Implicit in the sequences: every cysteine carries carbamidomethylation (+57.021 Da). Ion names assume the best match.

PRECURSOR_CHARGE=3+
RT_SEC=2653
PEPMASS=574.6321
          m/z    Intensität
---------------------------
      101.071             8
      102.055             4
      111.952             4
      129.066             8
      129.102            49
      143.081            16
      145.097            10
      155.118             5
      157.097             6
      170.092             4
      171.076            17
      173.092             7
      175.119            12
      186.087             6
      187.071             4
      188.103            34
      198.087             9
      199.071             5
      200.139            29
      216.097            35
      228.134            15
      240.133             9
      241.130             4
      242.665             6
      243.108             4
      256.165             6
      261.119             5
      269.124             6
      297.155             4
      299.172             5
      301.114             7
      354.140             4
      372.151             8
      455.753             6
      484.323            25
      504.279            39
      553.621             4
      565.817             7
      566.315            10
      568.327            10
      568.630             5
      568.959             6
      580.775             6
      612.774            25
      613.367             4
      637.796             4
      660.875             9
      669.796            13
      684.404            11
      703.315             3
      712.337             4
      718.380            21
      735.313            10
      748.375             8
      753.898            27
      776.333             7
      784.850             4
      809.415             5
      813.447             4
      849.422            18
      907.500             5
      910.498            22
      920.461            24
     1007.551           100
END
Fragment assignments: Q immonium 101.071, E immonium 102.055, internal-TA-CO 145.097, internal-TA 173.092, y1 175.119, internal-GQ 186.087, internal-AD 187.071, a2 188.103, b2-H2O 198.087, b2-NH3 199.071, b2 216.097, y4++ 242.665, b3-H2O 269.124, internal-DGQ 301.114, internal-ADGQ 372.151, y8++ 455.753, y4 484.323, y9++ 504.279, y10++ 568.327, precursor-H2O+++ 568.630, precursor-NH3+++ 568.959, y5 613.367, y6 684.404, y13++ 718.380, y14++ 753.898, y7 813.447, y8 910.498, y9 1007.551
Leading candidate: NTADGQKPPEAEPLVR
Confidence: confident
Chemical formula: C73H120N22O26
Theoretical neutral mass: 1720.8744 Da
Intensity explained: 55%
Bonds covered: 10 of 15
Protein match: Flavodoxin family protein (DWX27_07495, A0A3E4KW21)
Species: Bacteroides intestinalis
Measured neutral mass: 1720.874 Da
Further peaks fit a co-eluting peptide: NLATSQMVQR (2+, m/z 574.30): b2 228.134, b3 299.172, y6 748.375, y7 849.422, y8 920.461

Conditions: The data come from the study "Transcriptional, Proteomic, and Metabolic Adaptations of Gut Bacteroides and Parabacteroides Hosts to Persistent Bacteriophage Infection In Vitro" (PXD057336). For digestion, trypsin was used. MS instrument: Orbitrap Exploris 480 | fragmentation: HCD.